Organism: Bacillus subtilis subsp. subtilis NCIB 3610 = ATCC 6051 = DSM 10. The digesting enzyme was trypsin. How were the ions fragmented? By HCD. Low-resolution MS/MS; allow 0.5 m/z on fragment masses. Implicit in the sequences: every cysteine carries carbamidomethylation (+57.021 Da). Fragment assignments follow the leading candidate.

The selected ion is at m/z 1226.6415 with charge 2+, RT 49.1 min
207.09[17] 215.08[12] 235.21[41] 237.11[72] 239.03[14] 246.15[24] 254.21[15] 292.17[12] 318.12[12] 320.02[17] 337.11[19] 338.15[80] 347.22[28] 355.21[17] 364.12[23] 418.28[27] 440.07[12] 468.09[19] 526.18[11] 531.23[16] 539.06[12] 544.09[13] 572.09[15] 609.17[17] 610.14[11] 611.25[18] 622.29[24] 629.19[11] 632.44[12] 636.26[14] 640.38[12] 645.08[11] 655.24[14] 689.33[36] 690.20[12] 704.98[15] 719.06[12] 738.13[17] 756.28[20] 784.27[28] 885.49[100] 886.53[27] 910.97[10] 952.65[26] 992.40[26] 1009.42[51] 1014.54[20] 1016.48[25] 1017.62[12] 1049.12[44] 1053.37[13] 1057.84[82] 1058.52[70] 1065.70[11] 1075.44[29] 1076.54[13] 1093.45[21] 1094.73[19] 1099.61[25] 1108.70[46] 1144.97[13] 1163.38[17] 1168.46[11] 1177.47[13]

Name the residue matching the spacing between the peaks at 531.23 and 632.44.
The spacing of 101.21 matches threonine (T), whose residue mass is 101.05.

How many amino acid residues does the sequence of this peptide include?
Residue count: 23.

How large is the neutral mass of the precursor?
Neutral mass: 2451.268 Da; formula: (m/z − 1.00728) × 2.

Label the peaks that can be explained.
m/z 885.49: y9+
m/z 1057.84: y20++
m/z 338.15: b3+
m/z 237.11: b2+
m/z 1009.42: y19++
m/z 1108.70: y21++
m/z 1049.12: y20-H2O++
m/z 689.33: y7+
m/z 1075.44: b10-H2O+
m/z 347.22: y3+
m/z 886.53: y9+ isotope
m/z 418.28: y4+
m/z 992.40: b9+
m/z 1016.48: y10+
m/z 246.15: y2+
m/z 1093.45: b10+
m/z 611.25: b6-H2O+
m/z 531.23: y5+
m/z 1076.54: b10-H2O+ isotope
m/z 690.20: y7+ isotope
m/z 1017.62: y10+ isotope
m/z 632.44: y6+
m/z 629.19: b6+

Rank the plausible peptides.
VHTPHGSFETPVFMPVGTLATVK
Confidence in the match: near certain

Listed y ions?
y2, y3, y4, y5, y6, y7, y9, y10, y19, y20 and y21.

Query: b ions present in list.
b2, b3, b6, b9 and b10.

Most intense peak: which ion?
m/z 885.49 is assigned as y9+, that is, the last 9 residues (PVGTLATVK), charge 1+.

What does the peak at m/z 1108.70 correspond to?
The peak at m/z 1108.70 is assigned to y21++, which represents the last 21 residues (TPHGSFETPVFMPVGTLATVK), charge 2+.